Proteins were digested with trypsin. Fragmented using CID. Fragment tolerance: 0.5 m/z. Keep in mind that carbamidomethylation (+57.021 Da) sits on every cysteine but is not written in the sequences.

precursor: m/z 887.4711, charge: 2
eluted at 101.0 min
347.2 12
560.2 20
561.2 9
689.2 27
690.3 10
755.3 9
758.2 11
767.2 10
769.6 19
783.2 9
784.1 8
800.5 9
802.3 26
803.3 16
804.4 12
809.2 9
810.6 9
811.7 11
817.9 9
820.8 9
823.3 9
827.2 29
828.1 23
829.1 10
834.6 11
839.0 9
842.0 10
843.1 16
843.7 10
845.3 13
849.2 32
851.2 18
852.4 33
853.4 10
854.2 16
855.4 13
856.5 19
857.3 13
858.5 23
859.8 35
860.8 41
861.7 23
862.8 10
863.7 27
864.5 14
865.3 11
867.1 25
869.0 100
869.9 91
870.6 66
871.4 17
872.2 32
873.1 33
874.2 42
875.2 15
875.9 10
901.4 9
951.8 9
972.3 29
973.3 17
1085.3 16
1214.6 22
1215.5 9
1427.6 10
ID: DVDMVIEAVIENVSLK
Assignment confidence: 90%
Modifications: none
Elemental formula: C77H132N18O27S
Matched intensity: 17%
Cleavages seen: 3 of 15
Precursor neutral mass: 1772.928 Da
Order not shown by the fragments: D1-A8, V9-I10, E11-V13, S14-K16
Ions assigned:
y3: 347.2
y5 or b5: 560.2
y6: 689.2
y6 isotope: 690.3
y7 or b7: 802.3
b8: 873.1
y8: 901.4
b9 or y9: 972.3
b10: 1085.3
y11 or b11: 1214.6
b13: 1427.6